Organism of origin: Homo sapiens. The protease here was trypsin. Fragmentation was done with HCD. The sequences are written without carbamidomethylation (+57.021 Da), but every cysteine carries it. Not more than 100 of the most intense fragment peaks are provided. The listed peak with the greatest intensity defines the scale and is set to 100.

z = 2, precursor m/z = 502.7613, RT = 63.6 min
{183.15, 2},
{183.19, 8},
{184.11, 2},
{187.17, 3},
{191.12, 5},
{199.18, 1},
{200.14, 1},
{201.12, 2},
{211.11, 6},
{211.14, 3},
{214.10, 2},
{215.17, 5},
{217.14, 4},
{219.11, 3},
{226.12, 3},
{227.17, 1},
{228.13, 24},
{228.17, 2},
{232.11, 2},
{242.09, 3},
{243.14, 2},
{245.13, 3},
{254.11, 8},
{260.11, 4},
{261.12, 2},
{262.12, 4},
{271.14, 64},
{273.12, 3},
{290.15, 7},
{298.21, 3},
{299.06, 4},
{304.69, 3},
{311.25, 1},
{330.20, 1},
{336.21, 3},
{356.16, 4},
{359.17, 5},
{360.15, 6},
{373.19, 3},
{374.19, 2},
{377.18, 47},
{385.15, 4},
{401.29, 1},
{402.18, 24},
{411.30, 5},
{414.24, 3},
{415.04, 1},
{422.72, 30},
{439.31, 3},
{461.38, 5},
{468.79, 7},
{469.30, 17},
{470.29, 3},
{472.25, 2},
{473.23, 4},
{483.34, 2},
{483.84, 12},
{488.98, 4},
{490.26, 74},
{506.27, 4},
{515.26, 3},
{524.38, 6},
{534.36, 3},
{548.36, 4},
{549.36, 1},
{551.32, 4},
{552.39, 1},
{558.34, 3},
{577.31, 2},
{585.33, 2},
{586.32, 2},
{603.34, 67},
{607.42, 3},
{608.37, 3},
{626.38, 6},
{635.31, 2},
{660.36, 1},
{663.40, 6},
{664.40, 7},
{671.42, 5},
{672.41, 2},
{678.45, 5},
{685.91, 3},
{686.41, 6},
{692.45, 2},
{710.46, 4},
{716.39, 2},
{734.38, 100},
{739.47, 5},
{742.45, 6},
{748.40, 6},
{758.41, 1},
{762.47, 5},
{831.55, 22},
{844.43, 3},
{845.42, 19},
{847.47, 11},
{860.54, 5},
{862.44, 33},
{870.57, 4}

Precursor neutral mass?
1003.508 Da, found by subtracting 1.00728 from the m/z and multiplying the difference by 2.

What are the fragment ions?
internal-LL-CO at 199.18 | internal-LS at 201.12 | internal-ML-CO at 217.14 | internal-LL at 227.17 | internal-QM-CO at 232.11 | a2 at 243.14 | internal-ML at 245.13 | b2-NH3 at 254.11 | internal-QM at 260.11 | b2 at 271.14 | y2-NH3 at 273.12 | y2 at 290.15 | y3-NH3 at 360.15 | internal-QML at 373.19 | a3 at 374.19 | y3 at 377.18 | b3-NH3 at 385.15 | b3 at 402.18 | y7-H2O++ at 422.72 | y4-H2O at 472.25 | y4-NH3 at 473.23 | y4 at 490.26 | b4 at 515.26 | y5-H2O at 585.33 | y5-NH3 at 586.32 | y5 at 603.34 | y6 at 734.38 | y7-H2O at 844.43 | y7-NH3 at 845.42 | y7 at 862.44

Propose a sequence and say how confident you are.
(carb)-VQMLLSDR (0.99)

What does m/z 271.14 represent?
The identity of the m/z 271.14 peak is b2: the first 2 residues (VQ), charge 1+.

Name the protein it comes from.
Pre-mRNA-processing-splicing factor 8 (PRPF8, Q6P2Q9), residues 2259 to 2266.